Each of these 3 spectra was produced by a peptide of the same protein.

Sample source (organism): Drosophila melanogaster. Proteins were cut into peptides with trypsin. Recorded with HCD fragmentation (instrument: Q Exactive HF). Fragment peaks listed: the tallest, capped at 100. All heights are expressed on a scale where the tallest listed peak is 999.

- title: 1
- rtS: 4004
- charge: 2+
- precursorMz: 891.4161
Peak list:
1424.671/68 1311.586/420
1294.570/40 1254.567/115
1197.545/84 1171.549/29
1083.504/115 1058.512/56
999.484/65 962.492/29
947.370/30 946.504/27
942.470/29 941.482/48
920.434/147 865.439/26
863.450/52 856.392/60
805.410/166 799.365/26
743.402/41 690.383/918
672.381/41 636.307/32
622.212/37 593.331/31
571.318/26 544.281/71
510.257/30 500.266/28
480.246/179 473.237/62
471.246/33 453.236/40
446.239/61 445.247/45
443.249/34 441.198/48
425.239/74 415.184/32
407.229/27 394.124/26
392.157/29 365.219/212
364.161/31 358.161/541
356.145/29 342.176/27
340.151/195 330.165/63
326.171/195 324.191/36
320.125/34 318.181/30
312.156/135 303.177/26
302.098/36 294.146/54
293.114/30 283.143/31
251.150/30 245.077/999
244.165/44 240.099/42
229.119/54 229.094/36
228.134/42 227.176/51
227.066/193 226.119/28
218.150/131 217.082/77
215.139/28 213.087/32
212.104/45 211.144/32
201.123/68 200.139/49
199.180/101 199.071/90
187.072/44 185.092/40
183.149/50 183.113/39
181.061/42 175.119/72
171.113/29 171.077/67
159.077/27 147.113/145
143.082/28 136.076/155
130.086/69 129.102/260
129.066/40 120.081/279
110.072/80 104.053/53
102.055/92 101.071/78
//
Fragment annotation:
ion	m/z
y1	147.113
y2	218.150
y3	365.219
y4	480.246
y5	593.331
y6	690.383
y7	805.410
y8	920.434
y9	1083.504
y10	1197.545
y11	1254.567
y12	1311.586
y13	1424.671
b2	245.077
b3	358.161
b4	471.246
y1-H2O	129.102
y1-NH3	130.086
y2-H2O	200.139
y2-NH3	201.123
y12-NH3	1294.570
b2-H2O	227.066
b3-H2O	340.151
b4-H2O	453.236
b5-H2O	510.257
a1	102.055
a2	217.082
a3	330.165
a4	443.249
internal LG	171.113
internal PL-CO	183.149
internal DP-CO	185.092
internal LL-CO	199.180
internal PL	211.144
internal DP	213.087
internal LL	227.176
internal LGG	228.134
internal GGN	229.094
internal DL	229.119
internal DPL	326.171
internal LGGN	342.176
internal GGNY	392.157
internal YDD	394.124
internal DDPL	441.198
internal PLDF	473.237
internal PLDFA	544.281
Imm-F	120.081
Imm-Y	136.076
Potential peptides:
1. EDLLGGNYDDPLDFAK (secure)

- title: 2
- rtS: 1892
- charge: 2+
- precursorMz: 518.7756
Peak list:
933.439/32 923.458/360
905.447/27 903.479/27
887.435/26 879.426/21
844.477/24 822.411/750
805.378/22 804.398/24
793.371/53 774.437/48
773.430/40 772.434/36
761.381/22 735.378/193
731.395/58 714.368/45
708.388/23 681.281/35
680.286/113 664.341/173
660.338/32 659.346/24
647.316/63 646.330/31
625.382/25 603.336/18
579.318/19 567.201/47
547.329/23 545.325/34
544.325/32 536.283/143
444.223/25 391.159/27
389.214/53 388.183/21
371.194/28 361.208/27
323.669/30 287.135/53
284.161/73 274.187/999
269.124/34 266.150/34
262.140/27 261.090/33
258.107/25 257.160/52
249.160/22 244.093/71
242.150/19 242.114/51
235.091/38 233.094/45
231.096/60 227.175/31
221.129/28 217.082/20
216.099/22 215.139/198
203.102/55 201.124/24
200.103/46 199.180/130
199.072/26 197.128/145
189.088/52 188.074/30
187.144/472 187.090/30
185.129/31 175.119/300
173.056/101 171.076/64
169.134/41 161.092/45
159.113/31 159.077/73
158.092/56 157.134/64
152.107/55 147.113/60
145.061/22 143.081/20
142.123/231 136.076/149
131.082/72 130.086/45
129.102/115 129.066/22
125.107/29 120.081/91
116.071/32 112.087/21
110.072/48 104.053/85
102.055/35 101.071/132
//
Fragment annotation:
ion	m/z
y1	175.119
y2	274.187
y3	389.214
y4	536.283
y5	664.341
y6	735.378
y7	822.411
y8	923.458
b2	215.139
y1-NH3	158.092
y2-NH3	257.160
y5-H2O	646.330
y5-NH3	647.316
y5-H2O(2+)	323.669
y7-H2O	804.398
y7-NH3	805.378
y8-H2O	905.447
b2-H2O	197.128
b3-H2O	284.161
a2	187.144
internal SA-CO	131.082
internal SA	159.077
internal TS-CO	161.092
internal TS-H2O	171.076
internal TS	189.088
internal AQ	200.103
internal SAQ-H2O	269.124
internal SAQ	287.135
internal TSAQ	388.183
internal QFD	391.159
Imm-Q	101.071
Imm-R-NH3	112.087
Imm-F	120.081
Potential peptides:
1. ITSAQFDVR (secure)

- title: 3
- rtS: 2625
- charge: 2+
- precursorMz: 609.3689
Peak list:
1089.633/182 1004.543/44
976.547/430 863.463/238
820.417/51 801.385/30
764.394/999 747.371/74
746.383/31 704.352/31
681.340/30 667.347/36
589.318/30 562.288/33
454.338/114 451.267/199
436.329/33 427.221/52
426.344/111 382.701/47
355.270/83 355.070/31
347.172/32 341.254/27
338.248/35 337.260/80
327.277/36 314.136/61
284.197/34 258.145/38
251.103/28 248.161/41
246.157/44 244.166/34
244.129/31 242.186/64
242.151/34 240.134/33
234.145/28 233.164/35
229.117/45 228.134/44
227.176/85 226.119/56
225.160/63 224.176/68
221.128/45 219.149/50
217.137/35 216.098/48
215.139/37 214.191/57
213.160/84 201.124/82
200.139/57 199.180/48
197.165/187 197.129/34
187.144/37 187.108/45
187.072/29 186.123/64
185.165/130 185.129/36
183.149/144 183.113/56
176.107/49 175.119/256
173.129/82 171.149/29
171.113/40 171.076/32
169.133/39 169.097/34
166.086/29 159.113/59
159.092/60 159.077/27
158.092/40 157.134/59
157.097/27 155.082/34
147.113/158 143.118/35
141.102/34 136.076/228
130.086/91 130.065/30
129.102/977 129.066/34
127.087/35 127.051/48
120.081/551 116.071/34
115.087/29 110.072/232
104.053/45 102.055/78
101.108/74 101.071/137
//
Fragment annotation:
ion	m/z
y1	175.119
y3	451.267
y5	667.347
y6	764.394
y6(2+)	382.701
y7	863.463
y8	976.547
y9	1089.633
b2	242.186
b3	355.270
b4	454.338
y1-NH3	158.092
y6-H2O	746.383
y6-NH3	747.371
b2-H2O	224.176
b2-NH3	225.160
b3-H2O	337.260
b3-NH3	338.248
b4-H2O	436.329
a1	101.108
a2	214.191
a3	327.277
a4	426.344
internal PTD	314.136
internal PTDL	427.221
Imm-Y	136.076
Potential peptides:
1. KLLVPTDLYR (secure)

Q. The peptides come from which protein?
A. BRWD3 (BRWD3, Q9VC96).